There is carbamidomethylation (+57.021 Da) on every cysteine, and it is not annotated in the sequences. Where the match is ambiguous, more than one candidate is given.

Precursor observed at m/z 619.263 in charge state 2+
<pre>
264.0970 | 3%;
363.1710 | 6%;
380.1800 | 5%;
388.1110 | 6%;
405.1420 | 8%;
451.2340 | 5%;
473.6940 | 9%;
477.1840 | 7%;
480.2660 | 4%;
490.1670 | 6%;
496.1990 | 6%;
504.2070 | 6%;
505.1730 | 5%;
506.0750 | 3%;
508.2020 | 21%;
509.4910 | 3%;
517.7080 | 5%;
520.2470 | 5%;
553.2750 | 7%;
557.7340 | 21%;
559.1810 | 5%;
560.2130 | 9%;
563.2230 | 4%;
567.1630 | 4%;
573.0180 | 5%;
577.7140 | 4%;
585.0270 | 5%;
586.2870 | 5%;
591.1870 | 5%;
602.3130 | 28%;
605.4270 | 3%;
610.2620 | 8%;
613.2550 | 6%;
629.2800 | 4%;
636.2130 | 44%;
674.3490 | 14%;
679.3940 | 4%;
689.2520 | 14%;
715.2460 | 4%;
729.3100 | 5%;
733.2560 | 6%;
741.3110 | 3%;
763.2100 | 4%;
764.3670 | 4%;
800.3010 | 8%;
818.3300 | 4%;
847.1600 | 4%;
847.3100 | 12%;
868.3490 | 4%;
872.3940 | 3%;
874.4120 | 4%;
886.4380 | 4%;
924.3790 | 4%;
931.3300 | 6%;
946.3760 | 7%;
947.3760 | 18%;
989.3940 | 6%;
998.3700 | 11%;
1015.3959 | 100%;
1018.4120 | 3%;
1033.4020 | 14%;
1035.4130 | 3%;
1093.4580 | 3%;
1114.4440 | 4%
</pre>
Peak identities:
m/z 602.3130: y_6
m/z 405.1420: b_4
m/z 636.2130: b_6 +CA
m/z 733.2560: b_7 +P
m/z 847.3100: b_8 +N
m/z 946.3760: b_9 +V
m/z 1033.4020: b_10 +S
m/z 715.2460: b_7-18
m/z 1015.3959: b_10-18
m/z 1114.4440: b_11-18
m/z 610.2620: precursor-18^2
Candidate sequences:
1. MSGECAPNVSVS (confidence 0.99)
Calculated mass: 1236.5115 Da | Share of listed intensity explained: 42% | Backbone bonds with an ion: 6 of 11 | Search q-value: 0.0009 | Organism: Homo sapiens | Cleavage: one end was not made by the enzyme | Order not shown by the fragments: M1-E4, C5-A6, V11-S12

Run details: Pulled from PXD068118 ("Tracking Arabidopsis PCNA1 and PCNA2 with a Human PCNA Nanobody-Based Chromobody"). The sample was obtained from Arabidopsis thaliana. The digest was prepared with trypsin. Instrument: timsTOF Pro 2.